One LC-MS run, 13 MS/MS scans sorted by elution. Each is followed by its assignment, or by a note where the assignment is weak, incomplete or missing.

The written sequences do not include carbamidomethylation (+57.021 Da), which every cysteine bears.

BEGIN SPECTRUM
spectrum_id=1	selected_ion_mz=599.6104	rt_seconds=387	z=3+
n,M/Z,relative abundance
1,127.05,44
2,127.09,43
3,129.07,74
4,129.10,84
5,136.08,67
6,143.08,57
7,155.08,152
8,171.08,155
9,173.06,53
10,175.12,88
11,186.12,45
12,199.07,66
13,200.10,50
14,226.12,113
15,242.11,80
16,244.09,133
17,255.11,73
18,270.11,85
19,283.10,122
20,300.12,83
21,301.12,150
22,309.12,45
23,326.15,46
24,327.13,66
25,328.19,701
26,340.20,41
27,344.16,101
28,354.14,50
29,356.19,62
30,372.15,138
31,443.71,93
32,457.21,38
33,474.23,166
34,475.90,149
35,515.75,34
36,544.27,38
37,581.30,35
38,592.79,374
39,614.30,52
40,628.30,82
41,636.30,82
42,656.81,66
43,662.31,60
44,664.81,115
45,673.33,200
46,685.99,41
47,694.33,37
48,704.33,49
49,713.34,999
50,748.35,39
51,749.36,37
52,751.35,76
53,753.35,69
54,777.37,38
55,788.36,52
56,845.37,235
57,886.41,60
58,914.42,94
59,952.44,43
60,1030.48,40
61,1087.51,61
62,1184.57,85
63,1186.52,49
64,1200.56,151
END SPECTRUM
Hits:
1. GDAGAP[Oxidation]GAPGGKGDAGAP[Oxidation]GER, probability 65%
Labelled peaks:
127.09 → PG-28 internal
129.07 → AG internal
143.08 → P[Oxidation]G-28 internal
155.08 → PG internal
171.08 → P[Oxidation]G internal
173.06 → b2
175.12 → y1
186.12 → GK internal
200.10 → AGA internal
226.12 → GAP internal
242.11 → GAP[Oxidation] internal
244.09 → b3
283.10 → b4-18
300.12 → P[Oxidation]GE internal
301.12 → b4
340.20 → PGGK internal
344.16 → y3-17
354.14 → b5-18
372.15 → b5
457.21 → y4-17
474.23 → y4
515.75 → y11(2+)
544.27 → y12(2+)
592.79 → y13(2+)
628.30 → y14(2+)
656.81 → y15(2+)
662.31 → b17(2+)
673.33 → y7
704.33 → y16-18(2+)
713.34 → y16(2+)
777.37 → y18(2+)
788.36 → y8
845.37 → y9
952.44 → b12
1030.48 → y11
1087.51 → y12
1184.57 → y13

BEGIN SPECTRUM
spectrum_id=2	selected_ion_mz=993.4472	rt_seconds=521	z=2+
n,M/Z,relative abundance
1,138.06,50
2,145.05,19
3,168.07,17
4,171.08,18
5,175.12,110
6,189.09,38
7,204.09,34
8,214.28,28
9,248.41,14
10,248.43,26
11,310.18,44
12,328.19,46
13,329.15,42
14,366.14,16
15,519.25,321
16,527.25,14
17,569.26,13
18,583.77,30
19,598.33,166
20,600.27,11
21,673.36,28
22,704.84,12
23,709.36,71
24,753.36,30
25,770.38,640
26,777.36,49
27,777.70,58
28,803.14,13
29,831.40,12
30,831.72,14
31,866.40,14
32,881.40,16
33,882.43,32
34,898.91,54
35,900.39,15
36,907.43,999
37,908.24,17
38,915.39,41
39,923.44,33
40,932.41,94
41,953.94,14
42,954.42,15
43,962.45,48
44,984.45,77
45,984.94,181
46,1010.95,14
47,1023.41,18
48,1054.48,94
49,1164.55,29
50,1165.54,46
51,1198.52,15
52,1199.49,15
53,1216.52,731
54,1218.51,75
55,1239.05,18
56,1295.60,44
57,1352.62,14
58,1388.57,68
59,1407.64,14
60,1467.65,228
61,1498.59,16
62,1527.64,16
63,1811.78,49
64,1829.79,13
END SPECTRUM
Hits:
1. GDVGIRGDP[Oxidation]GNP[Oxidation]GQDSQER, probability 40%
Labelled peaks:
171.08 → P[Oxidation]G internal
175.12 → y1
519.25 → y4
598.33 → b6
753.36 → b8-17
770.38 → b8
866.40 → b9-17
898.91 → y17-17(2+)
907.43 → y17(2+)
915.39 → y8-17
932.41 → y8
984.45 → p-18(2+)
984.94 → p-17(2+)
1054.48 → b11
1198.52 → y11-18
1199.49 → y11-17
1216.52 → y11
1352.62 → b14
1388.57 → y13
1467.65 → b15
1527.64 → y14-17
1811.78 → b18

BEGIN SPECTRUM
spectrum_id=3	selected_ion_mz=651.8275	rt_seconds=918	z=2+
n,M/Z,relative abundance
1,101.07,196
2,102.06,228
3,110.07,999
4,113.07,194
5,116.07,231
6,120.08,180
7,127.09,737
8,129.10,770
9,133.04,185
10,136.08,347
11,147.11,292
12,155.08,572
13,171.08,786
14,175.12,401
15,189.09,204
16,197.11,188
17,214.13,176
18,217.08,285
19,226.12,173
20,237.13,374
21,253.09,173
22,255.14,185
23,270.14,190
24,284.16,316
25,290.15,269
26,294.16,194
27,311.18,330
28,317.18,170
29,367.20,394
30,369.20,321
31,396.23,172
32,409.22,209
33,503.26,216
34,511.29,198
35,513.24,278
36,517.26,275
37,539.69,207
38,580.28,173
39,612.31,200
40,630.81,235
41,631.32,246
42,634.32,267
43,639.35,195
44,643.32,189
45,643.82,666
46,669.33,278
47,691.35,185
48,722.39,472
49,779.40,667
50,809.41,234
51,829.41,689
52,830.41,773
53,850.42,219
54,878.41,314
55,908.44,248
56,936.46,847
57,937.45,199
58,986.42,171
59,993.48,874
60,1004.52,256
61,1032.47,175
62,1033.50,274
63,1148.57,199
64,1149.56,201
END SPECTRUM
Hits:
1. GPSGPQGPGGPP[Oxidation]GPK, probability 55%
2. GPSGPQGPGGPPGP[Oxidation]K, probability 20%
The doubt is over which residue is modified.
Labelled peaks (top candidate):
101.07 → imm Q
127.09 → a2
129.10 → y1-18
147.11 → y1
155.08 → b2
284.16 → y3-17
396.23 → y4-18
511.29 → y5
722.39 → y8
779.40 → y9
1004.52 → y11
1148.57 → y13

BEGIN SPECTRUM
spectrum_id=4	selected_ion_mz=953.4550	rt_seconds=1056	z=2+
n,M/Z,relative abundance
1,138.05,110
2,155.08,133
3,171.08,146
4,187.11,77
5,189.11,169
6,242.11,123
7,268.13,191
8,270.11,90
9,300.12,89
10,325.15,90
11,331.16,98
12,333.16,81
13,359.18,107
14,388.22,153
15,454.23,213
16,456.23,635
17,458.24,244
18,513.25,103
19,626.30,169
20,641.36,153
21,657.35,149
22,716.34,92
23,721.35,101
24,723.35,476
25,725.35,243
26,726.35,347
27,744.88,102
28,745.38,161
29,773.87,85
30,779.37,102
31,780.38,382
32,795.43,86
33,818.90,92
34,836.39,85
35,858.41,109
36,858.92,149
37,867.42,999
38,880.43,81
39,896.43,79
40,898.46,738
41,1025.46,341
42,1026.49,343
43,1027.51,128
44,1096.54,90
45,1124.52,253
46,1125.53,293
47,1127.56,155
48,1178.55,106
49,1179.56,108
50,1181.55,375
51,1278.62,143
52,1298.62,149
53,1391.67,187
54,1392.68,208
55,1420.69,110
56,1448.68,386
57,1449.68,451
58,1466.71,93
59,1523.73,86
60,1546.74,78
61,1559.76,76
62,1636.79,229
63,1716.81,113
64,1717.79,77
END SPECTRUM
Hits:
1. DGPP[Oxidation]GPAGNTGAP[Oxidation]GSPGVSGPK, probability 20%
2. DGPP[Oxidation]GPAGNTGAPGSP[Oxidation]GVSGPK, probability 20%
The doubt is over which residue is modified.
Labelled peaks (top candidate):
242.11 → a3
268.13 → GPP[Oxidation] internal
270.11 → b3
325.15 → GPP[Oxidation]G internal
388.22 → y4
641.36 → y7
725.35 → y17-17(2+)
818.90 → y19(2+)
858.41 → y20-18(2+)
858.92 → y20-17(2+)
867.42 → y20(2+)
898.46 → y10
1127.56 → y13
1298.62 → y15
1449.68 → y17-17
1466.71 → y17
1523.73 → y18
1636.79 → y19
1716.81 → y20-17

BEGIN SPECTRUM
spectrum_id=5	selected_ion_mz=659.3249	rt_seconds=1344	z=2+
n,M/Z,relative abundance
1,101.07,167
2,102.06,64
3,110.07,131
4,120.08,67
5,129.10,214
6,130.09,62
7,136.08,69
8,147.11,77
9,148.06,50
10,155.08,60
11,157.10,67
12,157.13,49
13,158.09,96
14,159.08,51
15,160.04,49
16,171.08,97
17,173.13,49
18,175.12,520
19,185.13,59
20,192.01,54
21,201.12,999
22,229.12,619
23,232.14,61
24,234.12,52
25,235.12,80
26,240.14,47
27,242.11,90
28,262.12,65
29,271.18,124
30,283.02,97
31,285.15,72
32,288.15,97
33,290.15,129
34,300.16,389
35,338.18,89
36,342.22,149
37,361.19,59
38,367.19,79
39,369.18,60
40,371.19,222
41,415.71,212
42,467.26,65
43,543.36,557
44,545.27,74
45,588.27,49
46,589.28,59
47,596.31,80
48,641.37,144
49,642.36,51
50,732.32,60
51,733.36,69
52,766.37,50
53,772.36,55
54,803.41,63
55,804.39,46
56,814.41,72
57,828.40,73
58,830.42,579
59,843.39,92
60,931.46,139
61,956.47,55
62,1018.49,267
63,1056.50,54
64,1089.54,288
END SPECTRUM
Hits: no peptide assigned

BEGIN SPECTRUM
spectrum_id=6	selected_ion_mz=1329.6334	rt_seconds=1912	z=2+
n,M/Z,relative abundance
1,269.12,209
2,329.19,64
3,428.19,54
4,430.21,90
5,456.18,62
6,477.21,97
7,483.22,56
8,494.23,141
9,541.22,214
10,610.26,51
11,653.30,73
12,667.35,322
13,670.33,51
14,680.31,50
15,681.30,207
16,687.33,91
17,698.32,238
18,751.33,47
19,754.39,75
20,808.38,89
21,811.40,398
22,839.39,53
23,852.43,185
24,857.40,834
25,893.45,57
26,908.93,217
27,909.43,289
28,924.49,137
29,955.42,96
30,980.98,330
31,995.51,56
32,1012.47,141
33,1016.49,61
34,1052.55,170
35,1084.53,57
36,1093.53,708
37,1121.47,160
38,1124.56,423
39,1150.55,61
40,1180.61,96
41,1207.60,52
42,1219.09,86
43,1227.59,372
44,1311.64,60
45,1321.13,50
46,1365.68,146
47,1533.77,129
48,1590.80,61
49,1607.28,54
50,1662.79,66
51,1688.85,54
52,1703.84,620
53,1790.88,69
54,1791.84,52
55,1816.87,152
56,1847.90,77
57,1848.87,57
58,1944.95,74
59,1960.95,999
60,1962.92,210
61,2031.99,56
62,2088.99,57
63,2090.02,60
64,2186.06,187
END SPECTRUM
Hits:
1. GFPGNPGAP[Oxidation]GSP[Oxidation]GPAGQQGAIGSP[Oxidation]GPAGPR, probability 70%
Labelled peaks:
269.12 → PGN internal
329.19 → y3
456.18 → b5-17
483.22 → PGAP[Oxidation]GS internal
494.23 → PGNPGA internal
610.26 → b7-17
667.35 → y7
670.33 → a8
680.31 → b8-18
681.30 → b8-17
698.32 → b8
754.39 → y8
811.40 → y9
852.43 → y19(2+)
924.49 → y10
955.42 → b11
980.98 → y22(2+)
995.51 → y11
1016.49 → y23(2+)
1052.55 → y12
1084.53 → y25-18(2+)
1093.53 → y25(2+)
1150.55 → y26(2+)
1180.61 → y13
1219.09 → y28-17(2+)
1227.59 → y28(2+)
1321.13 → p-17(2+)
1365.68 → y15
1533.77 → y17
1590.80 → y18
1703.84 → y19
1790.88 → y20
1960.95 → y22
2031.99 → y23
2088.99 → y24
2186.06 → y25

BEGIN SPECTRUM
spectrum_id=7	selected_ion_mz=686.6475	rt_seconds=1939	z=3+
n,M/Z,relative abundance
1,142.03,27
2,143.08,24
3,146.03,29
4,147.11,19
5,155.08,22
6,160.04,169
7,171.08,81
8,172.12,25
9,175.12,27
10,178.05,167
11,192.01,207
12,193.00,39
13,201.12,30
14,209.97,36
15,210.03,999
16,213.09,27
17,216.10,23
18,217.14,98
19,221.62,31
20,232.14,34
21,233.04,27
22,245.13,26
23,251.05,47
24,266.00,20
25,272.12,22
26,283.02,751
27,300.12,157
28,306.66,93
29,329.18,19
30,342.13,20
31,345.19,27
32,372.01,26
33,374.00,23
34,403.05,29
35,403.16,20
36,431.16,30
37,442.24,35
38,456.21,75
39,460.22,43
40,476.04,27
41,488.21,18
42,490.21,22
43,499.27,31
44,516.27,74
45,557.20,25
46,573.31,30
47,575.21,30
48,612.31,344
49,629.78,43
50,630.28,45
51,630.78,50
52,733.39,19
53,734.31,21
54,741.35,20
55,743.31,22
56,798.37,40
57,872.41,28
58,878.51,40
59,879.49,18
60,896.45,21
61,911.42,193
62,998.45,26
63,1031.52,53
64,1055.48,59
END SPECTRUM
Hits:
1. MISAGLP[Oxidation]GEMGSP[Oxidation]GEP[Oxidation]GPP[Oxidation]GR, probability 70%
Labelled peaks:
175.12 → y1
216.10 → SAG internal
217.14 → a2
221.62 → y4(2+)
232.14 → y2
245.13 → b2
300.12 → P[Oxidation]GE internal
306.66 → y6(2+)
329.18 → ISAG internal
345.19 → y3
431.16 → P[Oxidation]GEM internal
442.24 → y4
456.21 → y9(2+)
460.22 → b5
499.27 → y5
573.31 → b6
575.21 → P[Oxidation]GEMGS internal
612.31 → y6
734.31 → y15-18(2+)
741.35 → y7
743.31 → y15(2+)
798.37 → y8
872.41 → b9
911.42 → y9
998.45 → y10
1055.48 → y11

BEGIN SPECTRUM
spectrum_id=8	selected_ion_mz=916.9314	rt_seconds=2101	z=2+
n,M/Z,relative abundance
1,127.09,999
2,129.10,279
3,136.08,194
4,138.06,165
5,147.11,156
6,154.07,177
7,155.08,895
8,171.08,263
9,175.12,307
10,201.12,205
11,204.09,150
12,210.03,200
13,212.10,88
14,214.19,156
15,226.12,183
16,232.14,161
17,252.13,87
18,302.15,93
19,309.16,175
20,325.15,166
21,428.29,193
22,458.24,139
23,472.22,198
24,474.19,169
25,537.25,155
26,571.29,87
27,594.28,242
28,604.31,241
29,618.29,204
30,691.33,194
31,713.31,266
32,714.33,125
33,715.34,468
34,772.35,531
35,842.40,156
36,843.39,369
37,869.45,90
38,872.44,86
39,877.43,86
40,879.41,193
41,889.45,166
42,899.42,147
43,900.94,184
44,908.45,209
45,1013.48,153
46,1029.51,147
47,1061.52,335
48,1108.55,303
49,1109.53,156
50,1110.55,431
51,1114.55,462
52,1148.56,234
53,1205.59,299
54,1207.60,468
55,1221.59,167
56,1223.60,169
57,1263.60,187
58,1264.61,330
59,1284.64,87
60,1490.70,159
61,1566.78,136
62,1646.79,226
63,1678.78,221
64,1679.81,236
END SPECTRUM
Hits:
1. GPP[Oxidation]GPM[Oxidation]GPPGLAGPP[Oxidation]GESGR, probability 30%
2. GPPGP[Oxidation]M[Oxidation]GPPGLAGPP[Oxidation]GESGR, probability 25%
3. GPP[Oxidation]GP[Oxidation]MGPPGLAGPP[Oxidation]GESGR, probability 20%
The doubt is over which residue is modified.
Labelled peaks (top candidate):
127.09 → a2
155.08 → b2
171.08 → P[Oxidation]G internal
175.12 → y1
226.12 → AGP internal
232.14 → y2
252.13 → GPP internal
302.15 → y3-17
309.16 → GPPG internal
325.15 → b4
604.31 → y13(2+)
618.29 → y6
715.34 → y7
772.35 → y8
843.39 → y9
879.41 → y19-18(2+)
1061.52 → b12
1110.55 → y12
1207.60 → y13
1264.61 → y14
1490.70 → y16-18
1678.78 → y18

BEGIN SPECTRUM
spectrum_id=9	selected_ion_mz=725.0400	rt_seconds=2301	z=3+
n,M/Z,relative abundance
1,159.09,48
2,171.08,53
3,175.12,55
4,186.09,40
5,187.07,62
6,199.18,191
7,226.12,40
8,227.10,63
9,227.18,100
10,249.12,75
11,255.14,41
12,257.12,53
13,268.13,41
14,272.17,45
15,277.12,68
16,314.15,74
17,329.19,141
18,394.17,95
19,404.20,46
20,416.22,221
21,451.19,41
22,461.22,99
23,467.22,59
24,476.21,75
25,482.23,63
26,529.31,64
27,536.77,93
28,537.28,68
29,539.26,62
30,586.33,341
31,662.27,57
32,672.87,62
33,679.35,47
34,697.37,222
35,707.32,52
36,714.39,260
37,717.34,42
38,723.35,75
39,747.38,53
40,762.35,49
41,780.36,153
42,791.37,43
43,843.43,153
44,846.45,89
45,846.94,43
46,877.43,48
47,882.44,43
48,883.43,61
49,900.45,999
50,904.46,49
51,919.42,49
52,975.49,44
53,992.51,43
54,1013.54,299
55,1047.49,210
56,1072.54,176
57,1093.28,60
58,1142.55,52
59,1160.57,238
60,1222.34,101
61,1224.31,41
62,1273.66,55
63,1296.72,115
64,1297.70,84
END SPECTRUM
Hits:
1. GAQGPAGP[Oxidation]AGPP[Oxidation]GLIGEQGISGPR, probability 70%
Labelled peaks:
171.08 → GP[Oxidation] internal
175.12 → y1
186.09 → QG internal
187.07 → GE internal
199.18 → LI-28 internal
226.12 → GPA internal
227.18 → LI internal
255.14 → y2-17
257.12 → b3
272.17 → y2
314.15 → b4
329.19 → y3
394.17 → b5-17
416.22 → y4
467.22 → PAGP[Oxidation]AG internal
482.23 → b6
529.31 → y5
539.26 → b7
586.33 → y6
697.37 → y14(2+)
714.39 → y7
723.35 → b9
762.35 → b10-18
780.36 → b10
843.43 → y8
846.45 → y18(2+)
882.44 → y9-18
883.43 → y9-17
900.45 → y9
1013.54 → y10
1047.49 → b13
1142.55 → b14-18
1160.57 → b14
1273.66 → b15

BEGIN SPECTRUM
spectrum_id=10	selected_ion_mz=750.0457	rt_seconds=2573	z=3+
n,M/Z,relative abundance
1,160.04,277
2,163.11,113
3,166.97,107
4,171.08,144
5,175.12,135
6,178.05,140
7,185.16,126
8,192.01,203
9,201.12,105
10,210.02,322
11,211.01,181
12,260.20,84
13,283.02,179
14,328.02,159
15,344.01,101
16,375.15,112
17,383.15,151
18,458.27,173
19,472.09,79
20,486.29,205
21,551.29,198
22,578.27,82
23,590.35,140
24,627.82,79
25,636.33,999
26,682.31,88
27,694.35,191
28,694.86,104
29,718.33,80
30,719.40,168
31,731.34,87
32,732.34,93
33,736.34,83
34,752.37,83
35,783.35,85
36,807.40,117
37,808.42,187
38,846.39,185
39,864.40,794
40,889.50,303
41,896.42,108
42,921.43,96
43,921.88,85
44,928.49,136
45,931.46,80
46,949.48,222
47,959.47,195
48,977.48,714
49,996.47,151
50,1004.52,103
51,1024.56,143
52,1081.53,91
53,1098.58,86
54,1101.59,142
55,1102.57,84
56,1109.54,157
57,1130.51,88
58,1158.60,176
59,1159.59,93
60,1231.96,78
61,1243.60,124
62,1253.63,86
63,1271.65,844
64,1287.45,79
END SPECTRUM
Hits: unidentified

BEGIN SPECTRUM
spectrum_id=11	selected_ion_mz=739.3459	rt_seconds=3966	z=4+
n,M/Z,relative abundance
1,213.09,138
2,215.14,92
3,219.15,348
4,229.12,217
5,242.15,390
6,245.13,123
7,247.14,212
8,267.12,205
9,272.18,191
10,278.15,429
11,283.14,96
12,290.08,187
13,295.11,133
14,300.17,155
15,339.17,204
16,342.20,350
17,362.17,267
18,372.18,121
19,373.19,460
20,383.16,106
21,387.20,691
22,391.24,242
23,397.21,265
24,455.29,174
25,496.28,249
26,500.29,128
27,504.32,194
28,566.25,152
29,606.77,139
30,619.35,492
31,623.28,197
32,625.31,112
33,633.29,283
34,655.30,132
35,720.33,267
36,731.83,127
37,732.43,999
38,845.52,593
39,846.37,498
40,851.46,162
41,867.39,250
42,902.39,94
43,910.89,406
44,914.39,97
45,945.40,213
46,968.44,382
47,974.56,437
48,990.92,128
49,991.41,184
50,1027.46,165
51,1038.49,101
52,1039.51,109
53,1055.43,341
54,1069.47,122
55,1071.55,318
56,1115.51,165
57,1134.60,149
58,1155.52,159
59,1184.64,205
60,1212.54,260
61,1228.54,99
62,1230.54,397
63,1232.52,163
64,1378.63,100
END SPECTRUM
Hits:
1. GPEGPQGPP[Oxidation]GHQGPP[Oxidation]GPDECEILDIIMK, probability 65%
Labelled peaks:
213.09 → PD internal
229.12 → LD internal
245.13 → IM internal
278.15 → y2
283.14 → GPQ internal
290.08 → EC internal
342.20 → ILD internal
383.16 → P[Oxidation]GPD internal
391.24 → y3
455.29 → ILDI internal
504.32 → y4
566.25 → b6
606.77 → b13(2+)
619.35 → y5
623.28 → b7
655.30 → b14(2+)
720.33 → b8
731.83 → b16-17(2+)
732.43 → y6
845.52 → y7
846.37 → b18(2+)
902.39 → b19-17(2+)
910.89 → b19(2+)
974.56 → y8
990.92 → b20(2+)
991.41 → b20(2+) iso1
1027.46 → b11
1055.43 → b21(2+)
1134.60 → y9
1155.52 → b12
1212.54 → b13
1378.63 → y11

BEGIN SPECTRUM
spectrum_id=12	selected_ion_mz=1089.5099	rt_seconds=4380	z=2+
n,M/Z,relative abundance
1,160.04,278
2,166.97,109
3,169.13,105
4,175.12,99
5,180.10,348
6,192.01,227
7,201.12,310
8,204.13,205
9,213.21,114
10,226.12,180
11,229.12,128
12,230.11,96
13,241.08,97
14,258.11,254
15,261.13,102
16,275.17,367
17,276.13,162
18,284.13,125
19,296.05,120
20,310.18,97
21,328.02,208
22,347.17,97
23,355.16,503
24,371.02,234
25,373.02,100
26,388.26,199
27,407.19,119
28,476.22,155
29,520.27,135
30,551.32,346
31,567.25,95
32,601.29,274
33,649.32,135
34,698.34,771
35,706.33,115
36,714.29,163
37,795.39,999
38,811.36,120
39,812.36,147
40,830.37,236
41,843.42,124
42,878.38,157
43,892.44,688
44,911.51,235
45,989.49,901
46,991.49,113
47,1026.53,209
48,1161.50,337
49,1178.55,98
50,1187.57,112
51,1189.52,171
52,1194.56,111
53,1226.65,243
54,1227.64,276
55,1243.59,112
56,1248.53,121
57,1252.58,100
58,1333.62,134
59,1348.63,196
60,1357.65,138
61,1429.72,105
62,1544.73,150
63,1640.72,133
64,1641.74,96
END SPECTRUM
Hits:
1. EAFQPQEPDFPPPPPDLEQ, probability 90%
Chemical formula: C100H140N22O33
Bonds covered: 7 of 18
Labelled peaks:
258.11 → y2-18
347.17 → AFQ internal
355.16 → PQE internal
407.19 → PPPD internal
476.22 → b4
601.29 → y5
649.32 → PPPDLE internal
698.34 → y6
795.39 → y7
812.36 → b7-18
830.37 → b7
892.44 → y8
989.49 → y9
1189.52 → b10
1348.63 → y12

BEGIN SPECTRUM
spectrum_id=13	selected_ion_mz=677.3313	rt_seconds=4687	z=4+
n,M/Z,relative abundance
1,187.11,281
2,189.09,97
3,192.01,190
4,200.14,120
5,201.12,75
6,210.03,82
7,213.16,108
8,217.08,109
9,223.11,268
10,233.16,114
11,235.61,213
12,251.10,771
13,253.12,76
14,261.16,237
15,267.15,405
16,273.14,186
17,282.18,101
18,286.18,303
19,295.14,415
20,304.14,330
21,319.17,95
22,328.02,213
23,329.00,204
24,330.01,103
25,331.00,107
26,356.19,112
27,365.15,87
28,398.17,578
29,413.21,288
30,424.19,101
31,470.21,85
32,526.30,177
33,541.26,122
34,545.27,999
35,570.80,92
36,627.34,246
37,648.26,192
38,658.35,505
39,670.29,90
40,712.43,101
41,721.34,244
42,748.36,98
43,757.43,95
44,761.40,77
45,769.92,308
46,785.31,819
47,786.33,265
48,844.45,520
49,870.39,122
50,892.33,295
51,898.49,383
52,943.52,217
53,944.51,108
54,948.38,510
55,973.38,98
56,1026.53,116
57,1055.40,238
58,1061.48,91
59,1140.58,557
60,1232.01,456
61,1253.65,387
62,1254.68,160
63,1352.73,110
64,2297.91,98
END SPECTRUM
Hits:
1. RM[Oxidation]P[Oxidation]CAEDYLSVVLNQLCVLHEK, probability 75%
Labelled peaks:
286.18 → SVV internal
304.14 → b2
356.19 → LNQ internal
413.21 → y3
526.30 → y4
570.80 → y9(2+)
627.34 → y10(2+)
648.26 → b5
761.40 → y13-17(2+)
769.92 → y13(2+)
892.33 → b7
898.49 → y7
1026.53 → y8
1055.40 → b8
1140.58 → y9
1253.65 → y10
1352.73 → y11

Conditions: Species of origin: Homo sapiens. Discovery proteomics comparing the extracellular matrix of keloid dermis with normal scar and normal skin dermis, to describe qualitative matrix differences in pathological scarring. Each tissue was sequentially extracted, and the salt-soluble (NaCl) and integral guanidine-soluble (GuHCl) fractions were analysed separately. Sample details: material: dermis (de-epithelialized skin); extract: 0.5 M sodium chloride (loosely bound ECM fraction). Cleavage enzyme: trypsin. The instrument in this experiment was Q Exactive.